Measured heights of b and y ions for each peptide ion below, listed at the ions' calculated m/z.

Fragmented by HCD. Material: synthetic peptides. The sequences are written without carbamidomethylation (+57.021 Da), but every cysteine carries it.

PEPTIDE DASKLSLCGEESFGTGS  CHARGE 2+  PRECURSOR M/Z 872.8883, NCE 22
264.119  32 = y3
321.140  84 = y4
402.198  27 = b4
468.209  52 = y5
515.282  55 = b5
555.241  39 = y6
602.314  45 = b6
715.398  45 = b7
791.856  100 = b15++
870.348  35 = y9
875.429  82 = b8
1030.378  58 = y10
1061.493  36 = b10
1190.536  49 = b11
1424.636  33 = b13

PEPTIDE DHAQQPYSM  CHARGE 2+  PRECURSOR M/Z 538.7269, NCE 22
150.058  35 = y1
237.090  83 = y2
253.093  5 = b2
290.627  4 = b5++
339.154  20 = b6++
400.154  3 = y3
420.685  15 = b7++
452.189  11 = b4
464.201  35 = b8++
497.206  46 = y4
580.247  100 = b5
625.265  6 = y5
677.300  6 = b6
840.363  82 = b7
927.396  23 = b8

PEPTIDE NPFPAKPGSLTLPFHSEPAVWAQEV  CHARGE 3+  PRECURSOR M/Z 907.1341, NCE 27
118.086  9 = y1
212.103  14 = b2
247.129  10 = y2
359.171  27 = b3
375.187  15 = y3
446.225  6 = y4
632.304  8 = y5
655.356  11 = b6
802.933  7 = b15++
846.449  5 = b16++
910.970  24 = b17++
995.015  37 = b19++
1044.549  100 = b20++
1137.589  19 = b21++
1173.108  21 = b22++
1223.678  9 = b12
1237.137  9 = b23++
1467.799  7 = b14

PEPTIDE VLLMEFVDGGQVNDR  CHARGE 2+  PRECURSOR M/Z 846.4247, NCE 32
175.119  81 = y1
213.160  86 = b2
326.244  42 = b3
688.337  17 = y6
745.359  77 = y7
860.386  100 = y8
959.454  44 = y9
1106.522  81 = y10
1235.565  69 = y11
1366.606  48 = y12
1479.690  26 = y13

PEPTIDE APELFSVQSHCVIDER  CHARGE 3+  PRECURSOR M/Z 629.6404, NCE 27
169.097  23 = b2
175.119  13 = y1
298.140  31 = b3
304.162  67 = y2
419.188  5 = y3
508.235  5 = y8++
532.273  5 = y4
558.292  5 = b5
572.264  13 = y9++
621.798  18 = y10++
631.341  10 = y5
665.314  55 = y11++
738.849  100 = y12++
791.372  16 = y6
792.380  12 = b14++
795.391  65 = y13++
859.912  57 = y14++
908.438  9 = y15++
928.431  8 = y7
1015.463  30 = y8
1143.521  8 = y9

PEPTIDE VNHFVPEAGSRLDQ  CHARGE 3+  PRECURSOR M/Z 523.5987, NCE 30
147.076  14 = y1
214.119  1 = b2
262.103  5 = y2
299.161  2 = b5++
338.175  2 = y6++
347.687  23 = b6++
351.178  30 = b3
373.693  8 = y7++
375.187  1 = y3
412.208  7 = b7++
447.727  6 = b8++
476.238  1 = b9++
486.741  61 = y9++
498.246  62 = b4
531.289  5 = y4
597.314  100 = b5
597.804  2 = b11++
618.321  22 = y5
654.346  1 = b12++
675.342  95 = y6
694.367  2 = b6
711.860  5 = b13++
746.379  91 = y7
823.410  18 = b7
875.422  27 = y8
894.447  1 = b8
972.474  9 = y9

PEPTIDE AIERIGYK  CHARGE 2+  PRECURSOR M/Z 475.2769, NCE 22
147.113  46 = y1
185.128  44 = b2
310.176  12 = y2
314.171  5 = b3
318.695  6 = y5++
367.198  14 = y3
383.216  17 = y6++
439.758  29 = y7++
470.272  10 = b4
480.282  12 = y4
583.356  13 = b5
636.383  21 = y5
640.378  20 = b6
765.425  100 = y6
803.441  82 = b7

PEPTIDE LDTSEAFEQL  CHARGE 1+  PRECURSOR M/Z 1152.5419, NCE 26
229.118  4 = b2
260.160  41 = y2
330.166  12 = b3
389.203  16 = y3
536.271  33 = y4
546.241  33 = b5
607.309  32 = y5
617.278  95 = b6
736.351  31 = y6
764.346  95 = b7
823.383  9 = y7
893.389  100 = b8
924.431  8 = y8
1021.447  81 = b9

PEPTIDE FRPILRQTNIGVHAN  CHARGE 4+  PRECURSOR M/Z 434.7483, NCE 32
133.061  8 = y1
249.127  2 = y5++
304.177  13 = b2
338.207  3 = b8+++
341.157  19 = y3
392.253  12 = b6++
440.225  7 = y4
456.282  10 = b7++
497.247  36 = y5
506.806  14 = b8++
514.314  12 = b4
563.828  100 = b9++
610.331  3 = y6
627.398  2 = b5